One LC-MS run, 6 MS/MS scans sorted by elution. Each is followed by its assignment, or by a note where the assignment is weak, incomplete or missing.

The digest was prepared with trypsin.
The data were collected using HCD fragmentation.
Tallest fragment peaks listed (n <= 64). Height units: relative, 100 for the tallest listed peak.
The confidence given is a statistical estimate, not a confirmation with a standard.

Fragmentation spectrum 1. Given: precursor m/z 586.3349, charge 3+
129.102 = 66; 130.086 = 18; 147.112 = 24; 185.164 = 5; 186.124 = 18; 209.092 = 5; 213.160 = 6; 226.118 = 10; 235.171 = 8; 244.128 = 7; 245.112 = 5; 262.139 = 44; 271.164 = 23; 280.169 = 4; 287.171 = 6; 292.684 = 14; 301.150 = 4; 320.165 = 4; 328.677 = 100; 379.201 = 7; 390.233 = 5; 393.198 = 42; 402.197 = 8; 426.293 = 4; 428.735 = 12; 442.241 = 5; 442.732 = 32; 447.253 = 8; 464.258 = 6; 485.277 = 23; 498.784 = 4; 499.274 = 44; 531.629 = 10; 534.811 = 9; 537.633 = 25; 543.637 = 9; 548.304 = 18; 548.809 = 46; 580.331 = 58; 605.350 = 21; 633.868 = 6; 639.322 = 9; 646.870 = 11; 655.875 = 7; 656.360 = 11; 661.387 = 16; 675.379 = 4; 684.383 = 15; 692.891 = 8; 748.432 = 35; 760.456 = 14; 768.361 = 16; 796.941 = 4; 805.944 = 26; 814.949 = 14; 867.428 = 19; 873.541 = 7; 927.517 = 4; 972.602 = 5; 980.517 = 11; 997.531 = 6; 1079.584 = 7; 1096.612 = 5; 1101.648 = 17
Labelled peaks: nothing assigned
ID: unassigned

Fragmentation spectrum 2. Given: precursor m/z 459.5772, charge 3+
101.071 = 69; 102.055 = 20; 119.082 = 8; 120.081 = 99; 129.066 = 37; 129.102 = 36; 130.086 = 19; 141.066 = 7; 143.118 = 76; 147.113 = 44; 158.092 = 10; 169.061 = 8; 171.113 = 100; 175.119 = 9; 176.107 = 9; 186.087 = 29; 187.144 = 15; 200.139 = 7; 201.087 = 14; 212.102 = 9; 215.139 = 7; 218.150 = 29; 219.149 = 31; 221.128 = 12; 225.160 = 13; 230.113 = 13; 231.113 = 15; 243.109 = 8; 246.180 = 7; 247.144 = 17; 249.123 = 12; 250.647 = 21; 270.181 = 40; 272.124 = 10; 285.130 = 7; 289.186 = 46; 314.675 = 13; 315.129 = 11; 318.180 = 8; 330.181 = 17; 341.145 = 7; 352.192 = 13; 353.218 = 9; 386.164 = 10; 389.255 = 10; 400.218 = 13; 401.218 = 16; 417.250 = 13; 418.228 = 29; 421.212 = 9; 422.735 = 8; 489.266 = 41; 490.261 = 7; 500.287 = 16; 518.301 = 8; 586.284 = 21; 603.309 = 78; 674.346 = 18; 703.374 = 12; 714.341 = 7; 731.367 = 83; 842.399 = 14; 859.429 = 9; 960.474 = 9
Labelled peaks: 147.113 y1+, 218.150 y2+, 289.186 y3+, 418.228 y4+, 489.266 y5+, 603.309 y6+, 674.346 y7+, 731.367 y8+, 859.429 y9+, 960.474 y10+, 171.113 b2+, 270.181 b3+, 417.250 b4+, 518.301 b5+, 703.374 b7+, 129.102 y1-H2O+, 130.086 y1-NH3+, 200.139 y2-H2O+, 400.218 y4-H2O+, 586.284 y6-NH3+, 714.341 y8-NH3+, 842.399 y9-NH3+, 421.212 y9-H2O++, 500.287 b5-H2O+, 143.118 a2+, 389.255 a4+, 129.066 internal-GA, 158.092 internal-QG-CO, 186.087 internal-QG, 201.087 internal-AE, 212.102 internal-TQ-H2O, 219.149 internal-VF-CO, 221.128 internal-FT-CO, 230.113 internal-TQ, 231.113 internal-FT-H2O, 243.109 internal-GAN, 247.144 internal-VF, 249.123 internal-FT, 272.124 internal-AEA, 315.129 internal-NAE, 318.180 internal-AVF, 386.164 internal-ANAE, 101.071 imm Q, 102.055 imm E, 120.081 imm F
ID: VAVFTQGANAEAAK (confidence 99%)
Formula: C60H97N17O20; Monoisotopic mass: 1375.7096 Da; Bond coverage: 12 of 13; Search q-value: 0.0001; Stretches of unproven order: V1-A2

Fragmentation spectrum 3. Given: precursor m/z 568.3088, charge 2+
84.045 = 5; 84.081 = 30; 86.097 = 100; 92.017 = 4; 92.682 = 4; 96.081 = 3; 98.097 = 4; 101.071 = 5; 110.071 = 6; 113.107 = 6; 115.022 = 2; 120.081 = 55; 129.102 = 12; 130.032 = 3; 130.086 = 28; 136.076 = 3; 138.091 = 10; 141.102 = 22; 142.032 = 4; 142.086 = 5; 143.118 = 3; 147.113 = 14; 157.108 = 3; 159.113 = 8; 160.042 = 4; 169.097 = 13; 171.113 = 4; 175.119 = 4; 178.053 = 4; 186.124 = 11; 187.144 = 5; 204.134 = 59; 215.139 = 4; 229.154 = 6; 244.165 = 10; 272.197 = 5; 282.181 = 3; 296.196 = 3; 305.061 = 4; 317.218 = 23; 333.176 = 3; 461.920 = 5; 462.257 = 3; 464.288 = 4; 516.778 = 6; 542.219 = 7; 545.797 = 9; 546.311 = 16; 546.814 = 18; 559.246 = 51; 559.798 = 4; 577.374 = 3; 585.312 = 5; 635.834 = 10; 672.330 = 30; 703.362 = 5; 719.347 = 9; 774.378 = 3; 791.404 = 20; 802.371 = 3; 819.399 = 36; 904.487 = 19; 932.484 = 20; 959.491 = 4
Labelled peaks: nothing assigned
ID: unknown

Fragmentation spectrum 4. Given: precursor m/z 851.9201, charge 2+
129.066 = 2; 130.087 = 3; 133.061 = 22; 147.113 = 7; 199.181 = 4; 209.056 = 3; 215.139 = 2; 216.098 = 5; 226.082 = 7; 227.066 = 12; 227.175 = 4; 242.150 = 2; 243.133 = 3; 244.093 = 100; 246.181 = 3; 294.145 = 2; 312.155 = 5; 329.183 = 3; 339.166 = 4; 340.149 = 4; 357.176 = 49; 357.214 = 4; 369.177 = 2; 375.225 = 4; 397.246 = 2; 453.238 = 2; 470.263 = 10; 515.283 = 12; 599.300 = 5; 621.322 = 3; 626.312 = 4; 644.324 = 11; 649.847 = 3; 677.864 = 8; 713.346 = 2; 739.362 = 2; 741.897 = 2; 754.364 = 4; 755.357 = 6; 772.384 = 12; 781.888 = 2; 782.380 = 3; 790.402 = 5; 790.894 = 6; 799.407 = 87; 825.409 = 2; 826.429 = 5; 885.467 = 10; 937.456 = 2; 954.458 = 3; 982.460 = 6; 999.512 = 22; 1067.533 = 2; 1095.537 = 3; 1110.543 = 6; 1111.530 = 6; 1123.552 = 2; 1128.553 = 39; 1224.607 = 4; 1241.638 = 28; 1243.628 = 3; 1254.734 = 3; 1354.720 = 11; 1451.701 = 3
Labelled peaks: nothing assigned
ID: none found

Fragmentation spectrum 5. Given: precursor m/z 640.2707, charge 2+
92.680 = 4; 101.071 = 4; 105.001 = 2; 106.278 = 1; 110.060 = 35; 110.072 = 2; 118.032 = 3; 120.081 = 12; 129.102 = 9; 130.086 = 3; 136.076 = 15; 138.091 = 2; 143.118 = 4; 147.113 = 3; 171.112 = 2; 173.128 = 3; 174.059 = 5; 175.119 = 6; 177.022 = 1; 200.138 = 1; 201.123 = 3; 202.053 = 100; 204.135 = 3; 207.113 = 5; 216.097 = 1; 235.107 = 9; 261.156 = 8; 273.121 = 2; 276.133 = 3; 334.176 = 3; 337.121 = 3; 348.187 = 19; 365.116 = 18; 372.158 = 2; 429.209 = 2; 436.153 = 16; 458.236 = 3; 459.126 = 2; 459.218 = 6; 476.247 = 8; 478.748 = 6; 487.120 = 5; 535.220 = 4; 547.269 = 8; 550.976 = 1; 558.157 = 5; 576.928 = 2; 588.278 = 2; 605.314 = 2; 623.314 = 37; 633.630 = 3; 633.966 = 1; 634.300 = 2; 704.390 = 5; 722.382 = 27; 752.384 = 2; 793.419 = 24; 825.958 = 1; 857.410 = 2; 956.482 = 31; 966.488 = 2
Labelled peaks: nothing assigned
ID: no reliable match

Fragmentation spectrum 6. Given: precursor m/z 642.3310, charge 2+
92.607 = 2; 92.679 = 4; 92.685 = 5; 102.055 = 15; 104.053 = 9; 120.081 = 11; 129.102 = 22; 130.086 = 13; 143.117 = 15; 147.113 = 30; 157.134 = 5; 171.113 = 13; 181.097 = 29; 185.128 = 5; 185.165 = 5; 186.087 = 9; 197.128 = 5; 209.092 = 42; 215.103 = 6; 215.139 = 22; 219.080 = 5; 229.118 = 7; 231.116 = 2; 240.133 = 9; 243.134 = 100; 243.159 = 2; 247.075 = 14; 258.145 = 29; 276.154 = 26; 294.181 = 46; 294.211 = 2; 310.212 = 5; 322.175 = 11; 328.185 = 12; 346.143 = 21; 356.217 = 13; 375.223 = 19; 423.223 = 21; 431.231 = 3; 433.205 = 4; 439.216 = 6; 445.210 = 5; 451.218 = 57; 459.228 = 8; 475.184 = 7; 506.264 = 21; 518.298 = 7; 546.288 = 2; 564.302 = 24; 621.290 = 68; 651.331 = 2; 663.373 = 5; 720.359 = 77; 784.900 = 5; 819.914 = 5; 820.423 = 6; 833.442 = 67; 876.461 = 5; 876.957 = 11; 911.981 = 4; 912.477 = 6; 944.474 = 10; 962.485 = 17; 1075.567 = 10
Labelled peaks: 147.113 y1+, 276.154 y2+, 375.223 y3+, 506.264 y4+, 621.290 y5+, 720.359 y6+, 833.442 y7+, 962.485 y8+, 1075.567 y9+, 209.092 b2+, 322.175 b3+, 451.218 b4+, 564.302 b5+, 663.373 b6+, 129.102 y1-H2O+, 130.086 y1-NH3+, 258.145 y2-H2O+, 944.474 y8-H2O+, 433.205 b4-H2O+, 546.288 b5-H2O+, 181.097 a2+, 294.181 a3+, 423.223 a4+, 215.103 internal-VD, 215.139 internal-LE-CO, 219.080 internal-DM-CO, 229.118 internal-VE, 231.116 internal-MV, 243.134 internal-LE, 247.075 internal-DM, 328.185 internal-LVD, 346.143 internal-VDM, 356.217 internal-LEL, 445.210 internal-VDMV, 459.228 internal-LVDM, 475.184 internal-DMVE, 102.055 imm E, 104.053 imm M
ID: (pyro)-QPLELVDMVEK (confidence 99%)
Formula: C57H94N12O19S; Monoisotopic mass: 1282.6479 Da; Bond coverage: 9 of 10; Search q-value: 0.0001; Stretches of unproven order: Q1-P2